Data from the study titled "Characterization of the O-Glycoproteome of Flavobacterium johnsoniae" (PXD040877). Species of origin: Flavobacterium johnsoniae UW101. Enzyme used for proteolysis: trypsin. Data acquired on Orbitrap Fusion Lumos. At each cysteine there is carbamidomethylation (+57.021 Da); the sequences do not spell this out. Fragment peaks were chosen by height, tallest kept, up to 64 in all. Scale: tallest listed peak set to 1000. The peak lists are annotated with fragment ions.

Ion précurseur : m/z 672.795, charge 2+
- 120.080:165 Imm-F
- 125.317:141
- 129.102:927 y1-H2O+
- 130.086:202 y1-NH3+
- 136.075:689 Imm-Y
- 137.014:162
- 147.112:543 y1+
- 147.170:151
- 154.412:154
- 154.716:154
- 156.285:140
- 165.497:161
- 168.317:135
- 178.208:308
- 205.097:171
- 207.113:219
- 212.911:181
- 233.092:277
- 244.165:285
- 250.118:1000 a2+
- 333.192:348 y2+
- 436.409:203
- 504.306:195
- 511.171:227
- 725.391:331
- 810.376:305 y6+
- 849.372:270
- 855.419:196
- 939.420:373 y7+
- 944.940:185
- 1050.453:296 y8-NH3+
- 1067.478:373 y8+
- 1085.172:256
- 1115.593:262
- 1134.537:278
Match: NYQESQDFWK
Confidence: 99%
Mods: none
Monoisotopic mass: 1343.5782 Da
Bonds covered: 5 of 9
Protein: DUF3810 domain-containing protein (Fjoh_2397, A5FHA1)
Precursor neutral mass: 1343.575 Da
Order taken from the database: N1-Y2, S5-F8